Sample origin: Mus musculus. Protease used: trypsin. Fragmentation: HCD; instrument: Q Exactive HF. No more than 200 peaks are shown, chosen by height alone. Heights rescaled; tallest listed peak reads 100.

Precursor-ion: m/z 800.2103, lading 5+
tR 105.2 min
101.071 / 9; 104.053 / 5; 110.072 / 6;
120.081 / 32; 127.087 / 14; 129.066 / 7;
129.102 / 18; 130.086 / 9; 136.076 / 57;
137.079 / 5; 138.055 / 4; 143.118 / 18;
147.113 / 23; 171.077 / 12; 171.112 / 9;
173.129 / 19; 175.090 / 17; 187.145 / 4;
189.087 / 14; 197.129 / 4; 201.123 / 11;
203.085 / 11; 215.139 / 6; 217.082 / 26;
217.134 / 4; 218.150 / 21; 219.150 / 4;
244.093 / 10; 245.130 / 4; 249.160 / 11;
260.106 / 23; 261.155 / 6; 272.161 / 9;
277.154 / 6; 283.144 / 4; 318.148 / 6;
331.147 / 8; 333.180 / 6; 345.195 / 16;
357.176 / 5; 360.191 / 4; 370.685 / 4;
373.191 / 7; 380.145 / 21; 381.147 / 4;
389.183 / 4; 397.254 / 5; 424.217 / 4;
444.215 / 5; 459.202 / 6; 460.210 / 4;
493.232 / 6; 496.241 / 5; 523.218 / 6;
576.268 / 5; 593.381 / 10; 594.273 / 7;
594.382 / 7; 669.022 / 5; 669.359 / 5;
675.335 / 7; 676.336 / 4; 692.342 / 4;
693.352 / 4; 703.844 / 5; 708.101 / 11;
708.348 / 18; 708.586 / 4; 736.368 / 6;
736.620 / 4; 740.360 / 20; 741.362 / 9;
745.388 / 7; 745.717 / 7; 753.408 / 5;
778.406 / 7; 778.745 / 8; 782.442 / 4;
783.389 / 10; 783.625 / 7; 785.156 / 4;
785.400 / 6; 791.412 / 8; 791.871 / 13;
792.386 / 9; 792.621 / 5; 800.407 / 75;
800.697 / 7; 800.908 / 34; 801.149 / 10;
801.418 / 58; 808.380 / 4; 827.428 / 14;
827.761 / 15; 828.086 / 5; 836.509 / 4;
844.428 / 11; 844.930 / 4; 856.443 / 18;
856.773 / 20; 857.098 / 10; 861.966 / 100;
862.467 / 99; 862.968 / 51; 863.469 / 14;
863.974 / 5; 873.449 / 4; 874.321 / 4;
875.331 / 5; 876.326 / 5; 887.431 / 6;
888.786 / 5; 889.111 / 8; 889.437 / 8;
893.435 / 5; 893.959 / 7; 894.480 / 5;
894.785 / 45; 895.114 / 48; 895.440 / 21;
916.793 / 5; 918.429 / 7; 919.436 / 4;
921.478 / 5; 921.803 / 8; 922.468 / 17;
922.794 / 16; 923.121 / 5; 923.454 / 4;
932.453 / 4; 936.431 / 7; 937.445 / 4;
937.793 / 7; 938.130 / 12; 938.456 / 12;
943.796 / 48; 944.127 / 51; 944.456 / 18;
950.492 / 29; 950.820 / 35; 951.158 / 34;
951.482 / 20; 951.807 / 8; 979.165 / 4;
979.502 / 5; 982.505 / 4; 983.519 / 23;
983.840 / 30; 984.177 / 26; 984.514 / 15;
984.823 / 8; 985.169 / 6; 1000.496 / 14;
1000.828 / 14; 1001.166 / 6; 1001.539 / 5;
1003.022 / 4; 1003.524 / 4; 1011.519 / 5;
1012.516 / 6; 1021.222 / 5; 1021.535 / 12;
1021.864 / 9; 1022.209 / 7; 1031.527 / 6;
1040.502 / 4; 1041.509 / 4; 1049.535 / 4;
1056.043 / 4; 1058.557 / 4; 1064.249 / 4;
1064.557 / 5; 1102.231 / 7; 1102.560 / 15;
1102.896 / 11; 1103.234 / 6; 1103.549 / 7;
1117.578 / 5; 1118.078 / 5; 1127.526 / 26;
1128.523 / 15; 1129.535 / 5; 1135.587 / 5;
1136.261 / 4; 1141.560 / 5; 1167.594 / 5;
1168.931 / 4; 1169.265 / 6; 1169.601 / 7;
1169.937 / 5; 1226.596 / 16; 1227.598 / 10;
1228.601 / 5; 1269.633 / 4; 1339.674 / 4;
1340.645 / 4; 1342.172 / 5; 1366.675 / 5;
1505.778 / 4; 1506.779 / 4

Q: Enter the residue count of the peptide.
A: Length: 33 residues.

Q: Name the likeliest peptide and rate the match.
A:
- TDYLTVDQLVSFLNEHQRDPRLNEILFPFYDAK [0.99]

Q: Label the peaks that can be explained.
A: immonium Q = 101.071; immonium H = 110.072; immonium F = 120.081; y1-H2O = 129.102; y1-NH3 = 130.086; immonium Y = 136.076; immonium Y isotope = 137.079; y1 = 147.113; a2 = 189.087; y2-NH3 = 201.123; b2 = 217.082; y2 = 218.150; y3 = 333.180; DQL internal = 357.176; y6++ = 370.685; b3 = 380.145; b3 isotope = 381.147; y7++ = 444.215; b4 = 493.232; y4 = 496.241; PFYD internal = 523.218; b5-H2O = 576.268; b5 = 594.273; b6-H2O = 675.335; b6-H2O isotope = 676.336; y6 = 740.360; y6 isotope = 741.362; b7 = 808.380; y14++ = 861.966; y14++ isotope = 862.467; y14++ 2nd isotope = 862.968; y14++ 3rd isotope = 863.469; y7 = 887.431; b8-H2O = 918.429; b8-H2O isotope = 919.436; y22+++ = 921.478; b8 = 936.431; y23+++ = 950.492; y23+++ isotope = 950.820; y23+++ 2nd isotope = 951.158; y8-H2O = 982.505; y27+++ = 1102.231; y27+++ isotope = 1102.560; y27+++ 2nd isotope = 1102.896; y27+++ 3rd isotope = 1103.234; y29+++ = 1168.931; y29+++ isotope = 1169.265; y29+++ 2nd isotope = 1169.601; y29+++ 3rd isotope = 1169.937

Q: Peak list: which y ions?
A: y1, y2, y3, y4, y6, y7, y14, y22, y23, y27 and y29.

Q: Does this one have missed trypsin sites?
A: Missed after R18 and R21; count 2.

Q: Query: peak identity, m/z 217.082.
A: The annotation at m/z 217.082 is b2, which stands for the first 2 residues (TD), charge 1+.

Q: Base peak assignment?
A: m/z 861.966 is identified as y14++, representing the last 14 residues (PRLNEILFPFYDAK), charge 2+.